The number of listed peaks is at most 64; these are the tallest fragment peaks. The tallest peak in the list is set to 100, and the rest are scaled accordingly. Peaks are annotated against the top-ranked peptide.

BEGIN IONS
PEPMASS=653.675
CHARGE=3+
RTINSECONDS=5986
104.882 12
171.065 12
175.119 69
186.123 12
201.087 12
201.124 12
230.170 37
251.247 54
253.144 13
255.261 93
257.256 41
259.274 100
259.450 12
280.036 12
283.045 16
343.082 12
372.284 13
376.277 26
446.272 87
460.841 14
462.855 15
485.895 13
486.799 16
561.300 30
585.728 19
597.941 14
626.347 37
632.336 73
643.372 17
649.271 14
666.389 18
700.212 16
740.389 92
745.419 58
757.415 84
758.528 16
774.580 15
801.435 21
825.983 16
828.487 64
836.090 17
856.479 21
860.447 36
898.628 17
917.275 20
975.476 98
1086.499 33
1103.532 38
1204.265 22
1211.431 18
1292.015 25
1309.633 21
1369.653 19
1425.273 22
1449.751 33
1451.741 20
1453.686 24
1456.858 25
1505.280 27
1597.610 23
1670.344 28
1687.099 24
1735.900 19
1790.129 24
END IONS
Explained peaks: 175.119 is y1, 446.272 is y4, 561.300 is y5, 632.336 is y6, 745.419 is y7, 860.447 is y8, 975.476 is y9, 1103.532 is y10, 643.372 is b4, 757.415 is b5, 856.479 is b6, 1086.499 is y10-NH3, 626.347 is b4-NH3, 740.389 is b5-NH3, 828.487 is a6, 230.170 is cleaved tag
Proposed peptides:
* [TMT6plex]-RGAENVQDDLADSLAR | 99%
Elemental formula: C77[13C]4H136N25[15N]O30 | Matched intensity: 45% | Cleavages seen: 10 of 15 | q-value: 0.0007 | Precursor neutral mass: 1958.003 Da | Stretches of unproven order: R1-E4, S13-A15

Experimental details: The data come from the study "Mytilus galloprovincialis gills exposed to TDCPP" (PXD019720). Taxonomy: Mytilus galloprovincialis. Experimental condition: run type: fraction series; material: gills; mixed conditions: control, solvent control (acetone) and TDCPP 10 µg/L at 7 and 28 days; extract: high pH reversed-phase peptide fraction; fraction: fraction 1. The enzyme used for digestion was trypsin. The instrument in this experiment was LTQ Orbitrap Elite.